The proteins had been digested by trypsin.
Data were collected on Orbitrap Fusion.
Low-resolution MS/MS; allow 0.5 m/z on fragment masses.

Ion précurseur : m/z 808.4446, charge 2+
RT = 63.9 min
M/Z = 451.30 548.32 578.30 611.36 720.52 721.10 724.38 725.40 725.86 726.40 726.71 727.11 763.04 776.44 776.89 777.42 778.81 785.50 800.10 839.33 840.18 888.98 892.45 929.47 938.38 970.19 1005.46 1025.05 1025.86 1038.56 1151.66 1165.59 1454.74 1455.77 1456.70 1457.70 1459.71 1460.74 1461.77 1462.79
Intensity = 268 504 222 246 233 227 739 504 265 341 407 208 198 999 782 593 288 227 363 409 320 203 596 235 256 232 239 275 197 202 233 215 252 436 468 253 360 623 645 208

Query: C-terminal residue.
The residue is lysine (K).

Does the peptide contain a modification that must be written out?
Yes. Modification list: a TMTpro tag on the N-terminus, carbamidomethylation on C1, carbamidomethylation on C7 and a TMTpro tag on K8.

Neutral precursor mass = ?
Take the m/z, subtract 1.00728, multiply what remains by 2, and you get 1614.875 Da.

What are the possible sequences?
(tmtpro)-C(cam)IQADLC(cam)K(tmtpro) [99%]

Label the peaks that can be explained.
* 451.30 = y1
* 578.30 = b2
* 611.36 = y2
* 724.38 = y3
* 839.33 = y4
* 892.45 = b5
* 1005.46 = b6
* 1038.56 = y6
* 1151.66 = y7
* 1165.59 = b7

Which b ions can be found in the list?
b2, b5, b6 and b7.

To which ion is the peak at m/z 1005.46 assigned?
The signal at m/z 1005.46 is annotated b6: the first 6 residues (CIQADL), charge 1+.

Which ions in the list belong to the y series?
y1, y2, y3, y4, y6 and y7.